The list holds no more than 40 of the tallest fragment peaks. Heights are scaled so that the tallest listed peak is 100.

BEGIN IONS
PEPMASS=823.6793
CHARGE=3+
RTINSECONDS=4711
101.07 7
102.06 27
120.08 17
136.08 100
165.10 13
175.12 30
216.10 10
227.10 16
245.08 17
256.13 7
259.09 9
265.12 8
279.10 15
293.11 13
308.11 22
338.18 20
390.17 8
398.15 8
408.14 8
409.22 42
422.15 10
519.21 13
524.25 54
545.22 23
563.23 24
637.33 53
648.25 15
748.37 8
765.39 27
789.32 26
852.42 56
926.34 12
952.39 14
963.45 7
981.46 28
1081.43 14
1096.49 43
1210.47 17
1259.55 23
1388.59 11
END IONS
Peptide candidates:
  FC[+57.0215]GPTPEYEEYDESQLDAYR: high
PTMs: carbamidomethylation on C2; Calculated mass: 2468.0114 Da; Error: +1.9 ppm; Explained intensity: 95%; Backbone bonds with an ion: 15 of 19; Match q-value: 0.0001
Labelled peaks: 175.12 = y1 | 338.18 = y2 | 409.22 = y3 | 524.25 = y4 | 637.33 = y5 | 765.39 = y6 | 852.42 = y7 | 981.46 = y8 | 1096.49 = y9 | 1259.55 = y10 | 1388.59 = y11 | 308.11 = b2 | 563.23 = b5 | 789.32 = b7 | 952.39 = b8 | 1081.43 = b9 | 1210.47 = b10 | 748.37 = y6-NH3 | 963.45 = y8-H2O | 545.22 = b5-H2O | 216.10 = SQ internal | 227.10 = PE internal | 245.08 = DE internal | 256.13 = GPT internal | 259.09 = EE internal | 265.12 = EY-CO internal | 279.10 = YD internal | 293.11 = EY internal | 408.14 = EYD internal | 422.15 = EYE internal | 519.21 = PEYE internal | 648.25 = PEYEE internal | 101.07 = imm(Q) | 102.06 = imm(E) | 120.08 = imm(F) | 136.08 = imm(Y)

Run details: Species: Marchantia polymorpha. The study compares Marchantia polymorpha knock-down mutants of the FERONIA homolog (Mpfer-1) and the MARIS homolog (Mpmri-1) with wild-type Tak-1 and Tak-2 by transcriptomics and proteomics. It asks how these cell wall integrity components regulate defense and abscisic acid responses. The sample: run type: fraction series; material: thallus with rhizoids; pooled conditions: Tak-1, Tak-2, Mpfer-1, Mpmri-1; extract: strong cation exchange fractionation; fraction: SCX fraction 5. Digestion enzyme: trypsin. Fragmentation by HCD; spectra measured on Q Exactive Plus.